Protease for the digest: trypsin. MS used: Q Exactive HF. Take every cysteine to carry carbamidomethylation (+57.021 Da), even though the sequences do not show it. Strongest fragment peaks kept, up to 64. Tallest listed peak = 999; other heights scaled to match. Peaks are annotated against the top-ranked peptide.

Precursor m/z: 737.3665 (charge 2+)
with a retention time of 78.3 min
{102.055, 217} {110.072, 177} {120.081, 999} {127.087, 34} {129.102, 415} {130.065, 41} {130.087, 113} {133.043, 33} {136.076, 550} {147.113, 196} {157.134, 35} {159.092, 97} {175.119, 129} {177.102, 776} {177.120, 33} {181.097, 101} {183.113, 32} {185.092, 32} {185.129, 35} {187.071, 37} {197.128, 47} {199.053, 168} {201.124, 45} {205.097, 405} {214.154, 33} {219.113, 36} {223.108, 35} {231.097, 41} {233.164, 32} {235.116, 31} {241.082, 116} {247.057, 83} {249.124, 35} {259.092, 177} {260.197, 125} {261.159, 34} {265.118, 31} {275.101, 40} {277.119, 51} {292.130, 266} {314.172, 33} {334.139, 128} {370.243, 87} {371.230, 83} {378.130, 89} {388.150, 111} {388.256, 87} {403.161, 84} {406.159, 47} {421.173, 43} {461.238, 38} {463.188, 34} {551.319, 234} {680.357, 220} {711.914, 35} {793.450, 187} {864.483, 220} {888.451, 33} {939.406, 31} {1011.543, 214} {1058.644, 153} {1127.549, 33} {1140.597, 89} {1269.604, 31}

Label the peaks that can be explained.
- y1, 147.11
- y2, 260.20
- y3, 388.26
- y4, 551.32
- y5, 680.36
- y6, 793.45
- y7, 864.48
- y8, 1011.54
- y9, 1140.60
- b2, 205.10
- b3, 334.14
- y1-H2O, 129.10
- y1-NH3, 130.09
- y3-H2O, 370.24
- y3-NH3, 371.23
- a2, 177.10
- int AI-CO, 157.13
- int AI, 185.13
- int FA, 219.11
- int EE-CO, 231.10
- int EE-H2O, 241.08
- int FE-CO, 249.12
- int EE, 259.09
- int FE, 277.12
- int YQ, 292.13
- int AIE, 314.17
- int FEE-H2O, 388.15
- int EYQ-H2O, 403.16
- int FEE, 406.16
- int EYQ, 421.17
- int EFAI, 461.24
- E immonium, 102.06
- F immonium, 120.08
- Y immonium, 136.08

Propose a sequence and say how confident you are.
GFEEFAIEYQLK (confident)

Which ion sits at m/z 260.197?
Peak m/z 260.197 -> y2: the last 2 residues (LK), charge 1+.

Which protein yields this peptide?
ABC transmembrane type-1 domain-containing protein (DPMN_022706, A0A9D4NKT4), residues 144 to 155.

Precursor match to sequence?
The calculated m/z is 737.3666, so the error is -0.2 ppm.

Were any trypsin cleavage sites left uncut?
None present.